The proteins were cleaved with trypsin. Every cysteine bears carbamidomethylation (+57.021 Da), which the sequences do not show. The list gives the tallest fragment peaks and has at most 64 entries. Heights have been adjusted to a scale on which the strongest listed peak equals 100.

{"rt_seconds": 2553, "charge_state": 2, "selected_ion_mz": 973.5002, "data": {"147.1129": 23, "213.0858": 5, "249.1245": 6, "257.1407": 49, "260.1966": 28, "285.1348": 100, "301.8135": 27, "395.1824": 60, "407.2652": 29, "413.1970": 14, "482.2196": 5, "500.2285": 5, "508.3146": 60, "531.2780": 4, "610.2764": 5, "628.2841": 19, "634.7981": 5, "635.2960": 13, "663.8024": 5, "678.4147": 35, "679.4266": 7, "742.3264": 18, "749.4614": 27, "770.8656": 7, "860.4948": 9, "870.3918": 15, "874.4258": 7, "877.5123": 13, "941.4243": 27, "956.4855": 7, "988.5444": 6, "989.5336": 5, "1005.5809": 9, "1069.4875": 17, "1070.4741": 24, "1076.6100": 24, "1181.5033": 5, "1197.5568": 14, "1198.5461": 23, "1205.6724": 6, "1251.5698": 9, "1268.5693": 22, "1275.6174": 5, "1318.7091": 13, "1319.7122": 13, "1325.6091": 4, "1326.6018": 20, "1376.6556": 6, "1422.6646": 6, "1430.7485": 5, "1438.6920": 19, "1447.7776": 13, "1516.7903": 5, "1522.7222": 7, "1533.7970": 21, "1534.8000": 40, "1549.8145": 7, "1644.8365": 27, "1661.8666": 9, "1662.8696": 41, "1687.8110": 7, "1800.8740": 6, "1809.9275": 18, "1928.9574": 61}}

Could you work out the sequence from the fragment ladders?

The uncharged mass of the precursor at m/z 973.5002 (2+) is 1944.986 Da.

In the y series, reading runs from the C-terminus and begins at water plus a proton (19.018):
y1 147.1129: +128.0951 = K
y2 260.1966: +113.0837 = L/I
y3 407.2652: +147.0686 = F
y4 508.3146: +101.0494 = T
y6 678.4147: +170.1001 = a gap, perhaps A + V, or G + L/I
y7 749.4614: +71.0467 = A
y8 877.5123: +128.0509 = Q
y9 1005.5809: +128.0686 = Q
y10 1076.6100: +71.0291 = A
y12 1318.7091: +242.0991 = a gap, perhaps N + Q
y14 1533.7970: +215.0879 = a gap, perhaps N + T, or Q + S
y15 1661.8666: +128.0696 = Q
From the last y ion up to MH+: 284.13 = a gap, perhaps F + H

From the N-terminus, the b series, with one proton (1.007) as its origin:
b2 285.1348: +284.1275 = a gap, perhaps F + H
b3 413.1970: +128.0622 = Q
b4 500.2285: +87.0315 = S
b5 628.2841: +128.0556 = Q
b6 742.3264: +114.0423 = N
b7 870.3918: +128.0654 = Q
b8 941.4243: +71.0325 = A
b9 1069.4875: +128.0632 = Q
b10 1197.5568: +128.0693 = Q
b(n) 1325.6091: +128.0523 = a gap, perhaps Q, or A + G
b(n) 1438.6920: +113.0829 = L/I

b 1325.6091 plus y 678.4147 differs from the neutral mass plus two protons by 57.02 = G

Partial sequence: [284.1275]QSQNQAQQAGLTFLK. I and L are not distinguished.

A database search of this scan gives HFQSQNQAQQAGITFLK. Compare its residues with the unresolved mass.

The gap of 284.1275 is HF, calculated 284.127.
Peptide mass: 1944.981 Da (calculated).

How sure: 99%
Annotation:
- y1, 147.11
- y2, 260.20
- y3, 407.27
- y4, 508.31
- y6, 678.41
- y7, 749.46
- y8, 877.51
- y9, 1005.58
- y10, 1076.61
- y12, 1318.71
- y14, 1533.80
- y15, 1661.87
- b2, 285.13
- b3, 413.20
- b4, 500.23
- b5, 628.28
- b6, 742.33
- b7, 870.39
- b8, 941.42
- b9, 1069.49
- b10, 1197.56
- b11, 1268.57
- b11^2, 634.80
- b12, 1325.61
- b13, 1438.69
- y8-NH3, 860.49
- y9-NH3, 988.54
- y14-NH3, 1516.79
- y15-NH3, 1644.84
- b3-H2O, 395.18
- b4-H2O, 482.22
- b5-H2O, 610.28
- b11-NH3, 1251.57
- b14-NH3, 1522.72
- a2, 257.14
- int(TF), 249.12
- y12+i, 1319.71